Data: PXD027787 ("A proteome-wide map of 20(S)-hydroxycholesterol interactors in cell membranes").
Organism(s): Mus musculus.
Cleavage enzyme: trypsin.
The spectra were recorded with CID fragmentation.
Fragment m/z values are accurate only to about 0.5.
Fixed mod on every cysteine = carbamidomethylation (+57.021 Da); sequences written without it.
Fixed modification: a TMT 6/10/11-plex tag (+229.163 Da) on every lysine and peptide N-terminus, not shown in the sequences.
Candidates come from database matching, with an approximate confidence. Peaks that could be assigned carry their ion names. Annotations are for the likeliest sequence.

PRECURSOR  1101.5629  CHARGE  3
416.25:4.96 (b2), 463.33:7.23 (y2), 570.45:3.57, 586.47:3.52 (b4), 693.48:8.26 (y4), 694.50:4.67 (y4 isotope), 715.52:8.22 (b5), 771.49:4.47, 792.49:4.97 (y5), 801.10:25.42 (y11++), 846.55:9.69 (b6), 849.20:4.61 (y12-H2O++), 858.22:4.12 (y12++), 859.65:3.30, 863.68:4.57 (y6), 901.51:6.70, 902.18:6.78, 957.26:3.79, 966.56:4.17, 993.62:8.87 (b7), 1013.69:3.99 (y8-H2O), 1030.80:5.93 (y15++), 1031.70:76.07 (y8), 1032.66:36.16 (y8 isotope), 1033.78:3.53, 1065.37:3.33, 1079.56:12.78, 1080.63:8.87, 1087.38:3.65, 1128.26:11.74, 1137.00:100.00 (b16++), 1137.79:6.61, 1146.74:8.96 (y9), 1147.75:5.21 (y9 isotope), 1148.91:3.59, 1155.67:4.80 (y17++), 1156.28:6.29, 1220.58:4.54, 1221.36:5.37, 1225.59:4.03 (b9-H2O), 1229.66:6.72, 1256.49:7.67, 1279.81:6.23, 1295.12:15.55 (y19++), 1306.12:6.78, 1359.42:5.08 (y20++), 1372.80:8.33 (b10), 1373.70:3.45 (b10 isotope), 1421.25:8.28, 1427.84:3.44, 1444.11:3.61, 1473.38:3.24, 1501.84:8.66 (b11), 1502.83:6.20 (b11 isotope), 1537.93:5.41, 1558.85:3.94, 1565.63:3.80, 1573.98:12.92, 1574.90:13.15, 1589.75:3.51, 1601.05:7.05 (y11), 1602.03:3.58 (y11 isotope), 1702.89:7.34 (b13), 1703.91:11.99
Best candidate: GEVAEMFSYEESNPKDPAAVTESK [almost certain]
Explained intensity: 67%
Taxon: Mus musculus